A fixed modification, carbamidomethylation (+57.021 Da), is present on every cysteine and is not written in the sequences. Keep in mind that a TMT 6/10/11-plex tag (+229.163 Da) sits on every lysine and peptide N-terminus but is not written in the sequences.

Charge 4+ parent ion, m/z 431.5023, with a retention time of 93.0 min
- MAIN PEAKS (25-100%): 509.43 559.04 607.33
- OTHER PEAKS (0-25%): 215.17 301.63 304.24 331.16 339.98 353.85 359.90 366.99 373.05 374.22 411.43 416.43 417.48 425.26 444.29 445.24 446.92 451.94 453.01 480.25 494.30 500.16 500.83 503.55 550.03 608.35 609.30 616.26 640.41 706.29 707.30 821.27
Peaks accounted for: y6++ (359.90); y8++ (451.94); y9++ (509.43); y9+++ (339.98); y10++ (559.04); y10+++ (373.05); b2 (444.29); b3 (607.33); b3++ (304.24); b4++ (353.85); b5++ (411.43); b6++ (446.92); b7++ (503.55); y9-H2O++ (500.16); y10-H2O++ (550.03); y7++ or a2 (416.43); b2 iso1 (445.24); b3 iso1 (608.35)
Best match: TLYVDALGHVIHR (secure)
Modifications: only the fixed ones
Theoretical neutral mass: 1721.9780 Da
Bonds covered: 6 of 12
Source protein: Uncharacterized protein (PAPYR_4138, A0ABQ8UKK4)
Measured neutral mass: 1721.980 Da
Residues whose order the peaks leave open: T1-L2, G8-R13

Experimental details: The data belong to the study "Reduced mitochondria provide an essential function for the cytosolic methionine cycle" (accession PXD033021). Sample: Paratrimastix pyriformis. Recorded for this sample: material: cells; tmt channels: differential centrifugation subcellular fractions (LOPIT). Proteolysis: trypsin. The measurements used Orbitrap Fusion as the mass spectrometer and CID for fragmentation. Fragments were measured at unit resolution, so match them within 0.5 m/z.